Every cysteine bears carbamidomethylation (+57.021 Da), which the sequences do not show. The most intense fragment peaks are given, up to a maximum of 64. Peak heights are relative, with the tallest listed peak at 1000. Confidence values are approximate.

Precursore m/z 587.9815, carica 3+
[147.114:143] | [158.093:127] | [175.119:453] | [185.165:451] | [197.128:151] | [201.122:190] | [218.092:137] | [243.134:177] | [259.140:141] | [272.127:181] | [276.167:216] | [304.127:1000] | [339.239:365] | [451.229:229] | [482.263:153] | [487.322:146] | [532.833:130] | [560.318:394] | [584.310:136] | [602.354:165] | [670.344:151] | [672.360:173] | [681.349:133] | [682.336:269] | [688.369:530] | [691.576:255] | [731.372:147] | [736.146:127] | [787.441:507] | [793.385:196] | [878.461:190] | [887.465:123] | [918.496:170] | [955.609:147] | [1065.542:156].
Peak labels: y6 688.369, y7 787.441, y1 175.119, a2 185.165, y5 560.318, y8-NH3^2+ 451.229, y2 276.167, y8 918.496, y9 1065.542, y2-NH3 259.140, y1-NH3 158.093
Interpretation: IVGDLAQFMVQNGLTR 0.90
Molecular formula: C77H128N22O23S; Calculated monoisotopic mass: 1760.9243 Da; Precursor error: -0.9 ppm; Cleavages seen: 7 of 15; Measured neutral mass: 1760.923 Da

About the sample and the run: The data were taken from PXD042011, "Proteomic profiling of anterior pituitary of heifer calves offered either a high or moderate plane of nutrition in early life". Sample origin: Bos taurus. Recorded for this sample: material: anterior pituitary; time: 21 weeks of age. Cleavage enzyme: trypsin. The spectra come from Q Exactive HF, and fragmentation was by HCD.